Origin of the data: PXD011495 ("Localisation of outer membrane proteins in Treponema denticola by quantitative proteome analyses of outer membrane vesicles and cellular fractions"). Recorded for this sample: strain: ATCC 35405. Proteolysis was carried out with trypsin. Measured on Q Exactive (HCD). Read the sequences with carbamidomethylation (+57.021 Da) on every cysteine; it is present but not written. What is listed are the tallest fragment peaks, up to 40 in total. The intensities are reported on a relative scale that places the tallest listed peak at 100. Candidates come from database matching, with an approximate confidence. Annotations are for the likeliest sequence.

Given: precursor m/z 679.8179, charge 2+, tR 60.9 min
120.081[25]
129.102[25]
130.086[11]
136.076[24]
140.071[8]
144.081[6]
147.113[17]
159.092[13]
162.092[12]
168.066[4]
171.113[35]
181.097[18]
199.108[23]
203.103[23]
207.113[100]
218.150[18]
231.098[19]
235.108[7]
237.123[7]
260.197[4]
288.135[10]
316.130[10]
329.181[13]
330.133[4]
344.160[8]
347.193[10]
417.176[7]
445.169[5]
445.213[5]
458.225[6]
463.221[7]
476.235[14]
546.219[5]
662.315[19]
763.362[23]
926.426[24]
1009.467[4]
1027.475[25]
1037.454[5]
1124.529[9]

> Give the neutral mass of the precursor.
The calculation (m/z − 1.00728) × 2 returns 1357.621 Da.

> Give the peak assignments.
[(147.11, "y(1)"), (218.15, "y(2)"), (347.19, "y(3)"), (476.24, "y(4)"), (662.32, "y(5)"), (763.36, "y(6)"), (926.43, "y(7)"), (1027.48, "y(8)"), (1124.53, "y(9)"), (235.11, "b(2)"), (129.10, "y(1)-H2O"), (130.09, "y(1)-NH3"), (329.18, "y(3)-H2O"), (458.23, "y(4)-H2O"), (1009.47, "y(8)-H2O"), (207.11, "a(2)"), (171.11, "PT-CO internal"), (181.10, "PT-H2O internal"), (199.11, "PT internal"), (288.14, "TW internal"), (316.13, "WE internal"), (417.18, "TWE internal"), (445.17, "WEE internal"), (463.22, "PTYT internal"), (546.22, "TWEE internal"), (120.08, "imm(F)"), (136.08, "imm(Y)"), (159.09, "imm(W)")]

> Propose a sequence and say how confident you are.
SFPTYTWEEAK
ID confidence: confident, 99%
Competing matches: -

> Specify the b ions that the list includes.
b2.